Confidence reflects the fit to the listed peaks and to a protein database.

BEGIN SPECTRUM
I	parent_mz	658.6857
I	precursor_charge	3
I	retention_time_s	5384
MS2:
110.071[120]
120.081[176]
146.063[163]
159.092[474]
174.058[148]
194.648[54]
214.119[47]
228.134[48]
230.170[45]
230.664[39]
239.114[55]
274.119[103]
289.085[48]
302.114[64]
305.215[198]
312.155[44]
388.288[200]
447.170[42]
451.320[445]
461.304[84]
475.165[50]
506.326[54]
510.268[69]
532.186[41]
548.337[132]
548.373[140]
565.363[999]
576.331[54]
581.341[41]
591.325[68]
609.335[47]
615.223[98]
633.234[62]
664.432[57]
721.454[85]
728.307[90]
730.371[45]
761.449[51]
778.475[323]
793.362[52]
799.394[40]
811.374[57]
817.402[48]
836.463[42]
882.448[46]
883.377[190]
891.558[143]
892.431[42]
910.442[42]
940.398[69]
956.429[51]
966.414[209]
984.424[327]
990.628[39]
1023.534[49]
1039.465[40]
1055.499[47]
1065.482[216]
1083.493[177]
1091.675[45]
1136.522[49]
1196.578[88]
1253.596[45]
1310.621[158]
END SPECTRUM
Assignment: [+42.0106]-MDWGTLHTVIGGVNK[+304.2071]
Confidence in the match: firm
Runners-up: -
Mods: acetylation on the N-terminus and a TMTpro tag on K15
Molecular formula: C82[13C]7H141N21[15N]2O25S
Monoisotopic mass: 1973.0365 Da
Mass error: -0.6 ppm
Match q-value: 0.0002
Protein: Gap junction protein (Gjb6, A6KHB2)
Protein positions: 1-15
Taxon: Rattus norvegicus
Residues the ladder does not order: L6-H7
Fragment matches: 451.32 is y1, 565.36 is y2, 664.43 is y3, 721.45 is y4, 778.48 is y5, 891.56 is y6, 990.63 is y7, 1091.68 is y8, 174.06 is b1, 289.09 is b2, 475.17 is b3, 532.19 is b4, 633.23 is b5, 883.38 is b7, 984.42 is b8, 1083.49 is b9, 1196.58 is b10, 1253.60 is b11, 1310.62 is b12, 548.34 is y2-NH3, 761.45 is y5-NH3, 615.22 is b5-H2O, 728.31 is b6-H2O, 966.41 is b8-H2O, 1065.48 is b9-H2O, 146.06 is a1, 447.17 is a3, 956.43 is a8, 1055.50 is a9, 214.12 is int. VN, 228.13 is int. IGG, 239.11 is int. HT, 274.12 is int. DW-CO, 302.11 is int. DW, 110.07 is imm. H, 159.09 is imm. W, 305.22 is whole tag

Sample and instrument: Source species: Rattus norvegicus. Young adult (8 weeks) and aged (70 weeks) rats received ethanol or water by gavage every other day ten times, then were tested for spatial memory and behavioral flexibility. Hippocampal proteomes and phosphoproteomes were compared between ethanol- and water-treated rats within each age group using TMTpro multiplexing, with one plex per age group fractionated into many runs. Conditions of this sample: material: hippocampus; time: aged (70 weeks old at start); tmt mix: ethanol gavage and water gavage rats; fraction: 10. Cleavage enzyme: trypsin. MS/MS acquired on Q Exactive HF.